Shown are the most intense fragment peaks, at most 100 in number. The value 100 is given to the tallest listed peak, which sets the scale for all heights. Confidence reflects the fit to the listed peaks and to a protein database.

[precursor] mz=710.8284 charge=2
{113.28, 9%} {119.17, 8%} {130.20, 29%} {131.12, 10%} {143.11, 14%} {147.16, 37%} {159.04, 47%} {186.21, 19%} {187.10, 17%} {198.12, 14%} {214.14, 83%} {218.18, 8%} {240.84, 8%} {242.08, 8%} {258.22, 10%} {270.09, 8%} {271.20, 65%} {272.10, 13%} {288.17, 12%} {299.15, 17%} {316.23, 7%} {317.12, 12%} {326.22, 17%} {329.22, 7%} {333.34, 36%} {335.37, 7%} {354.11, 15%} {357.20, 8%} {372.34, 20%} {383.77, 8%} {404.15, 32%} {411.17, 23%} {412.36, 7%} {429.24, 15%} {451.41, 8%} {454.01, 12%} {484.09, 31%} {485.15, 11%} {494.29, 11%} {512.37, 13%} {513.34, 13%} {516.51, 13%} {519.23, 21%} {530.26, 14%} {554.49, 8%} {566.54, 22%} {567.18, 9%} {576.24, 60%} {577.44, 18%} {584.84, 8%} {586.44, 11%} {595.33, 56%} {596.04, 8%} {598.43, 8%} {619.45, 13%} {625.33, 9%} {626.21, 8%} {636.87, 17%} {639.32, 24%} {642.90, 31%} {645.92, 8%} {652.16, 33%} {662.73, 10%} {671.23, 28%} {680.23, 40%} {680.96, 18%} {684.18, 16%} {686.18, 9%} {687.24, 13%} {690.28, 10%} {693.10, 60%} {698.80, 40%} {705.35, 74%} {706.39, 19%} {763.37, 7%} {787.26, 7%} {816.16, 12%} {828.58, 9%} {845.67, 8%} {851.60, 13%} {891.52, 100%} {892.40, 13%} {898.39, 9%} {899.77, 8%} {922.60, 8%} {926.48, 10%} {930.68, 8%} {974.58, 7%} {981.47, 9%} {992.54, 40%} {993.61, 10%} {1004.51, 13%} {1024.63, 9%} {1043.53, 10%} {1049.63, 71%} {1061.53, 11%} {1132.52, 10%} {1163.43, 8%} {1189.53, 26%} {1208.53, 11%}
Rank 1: [+43.0058]-GLGTGTWEGDAWK
Certainty: high, 90%
Mods: carbamylation on the N-terminus
Chemical formula: C63H89N17O21
Calculated mass: 1419.6419 Da
Matched intensity: 47%
Backbone bonds with an ion: 11 of 12
Neutral mass: 1419.642 Da
Order taken from the database: G1-L2
Assigned peaks:
- y1-17, 130.20
- y1, 147.16
- W immonium, 159.04
- a2, 186.21
- b2, 214.14
- b3, 271.20
- y2-17, 316.23
- y2, 333.34
- b4-18, 354.11
- b4, 372.34
- y3, 404.15
- b5-18, 411.17
- b5-18 iso1, 412.36
- b5, 429.24
- b6-18, 512.37
- y4, 519.23
- b6, 530.26
- y5, 576.24
- y6, 705.35
- y6 iso1, 706.39
- y7, 891.52
- y7 iso1, 892.40
- y8-18, 974.58
- y8, 992.54
- y8 iso1, 993.61
- y9, 1049.63
- y10-18, 1132.52
- y11-18, 1189.53

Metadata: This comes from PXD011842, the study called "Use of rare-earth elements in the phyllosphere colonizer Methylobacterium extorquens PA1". Source species: Methylorubrum extorquens PA1. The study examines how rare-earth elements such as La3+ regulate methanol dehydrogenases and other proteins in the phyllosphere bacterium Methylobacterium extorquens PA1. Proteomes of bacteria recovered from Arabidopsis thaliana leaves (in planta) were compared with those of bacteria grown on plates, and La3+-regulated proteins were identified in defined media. Peptides were produced with trypsin as the protease. The instrument in this experiment was Orbitrap Fusion; ions were fragmented by HCD. Expect fragment mass errors of up to 0.5 m/z.